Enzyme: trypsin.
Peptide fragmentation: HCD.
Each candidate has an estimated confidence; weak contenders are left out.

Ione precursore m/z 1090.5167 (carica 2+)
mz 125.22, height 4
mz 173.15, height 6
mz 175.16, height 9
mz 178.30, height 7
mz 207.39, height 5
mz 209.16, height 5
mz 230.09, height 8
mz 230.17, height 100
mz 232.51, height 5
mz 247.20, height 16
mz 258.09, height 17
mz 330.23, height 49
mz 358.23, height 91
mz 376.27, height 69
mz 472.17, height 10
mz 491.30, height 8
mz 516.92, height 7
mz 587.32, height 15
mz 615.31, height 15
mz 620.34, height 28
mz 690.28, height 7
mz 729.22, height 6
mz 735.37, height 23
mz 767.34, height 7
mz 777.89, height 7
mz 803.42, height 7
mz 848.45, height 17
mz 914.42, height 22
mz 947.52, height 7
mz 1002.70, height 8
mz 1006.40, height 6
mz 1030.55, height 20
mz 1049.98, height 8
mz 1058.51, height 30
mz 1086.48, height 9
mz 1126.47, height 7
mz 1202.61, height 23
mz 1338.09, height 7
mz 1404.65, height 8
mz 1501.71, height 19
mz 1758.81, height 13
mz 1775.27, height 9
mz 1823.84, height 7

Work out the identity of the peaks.
376.27 -> y1; 491.30 -> y2; 620.34 -> y3; 735.37 -> y4; 848.45 -> y5; 947.52 -> y6; 358.23 -> b1; 615.31 -> b3; 914.42 -> b6; 1086.48 -> b8; 1030.55 -> y7-CH4SO; 1202.61 -> y9-CH4SO; 1501.71 -> y12-CH4SO; 330.23 -> a1; 587.32 -> a3; 1058.51 -> parent-CH4SO²⁺; 230.09 -> PC[+57.0215]-CO internal; 258.09 -> PC[+57.0215] internal; 472.17 -> PSDGD internal; 230.17 -> tag ion

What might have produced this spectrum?
[+229.1629]-QPC[+57.0215]PSDGDM[+15.9949]VIDEDK[+229.1629] - 0.99

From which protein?
PC4 and SFRS1-interacting protein (Psip1, Q99JF8, Mus musculus), residues 201 to 215.

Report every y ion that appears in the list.
y1, y2, y3, y4, y5 and y6.

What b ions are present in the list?
b1, b3, b6 and b8.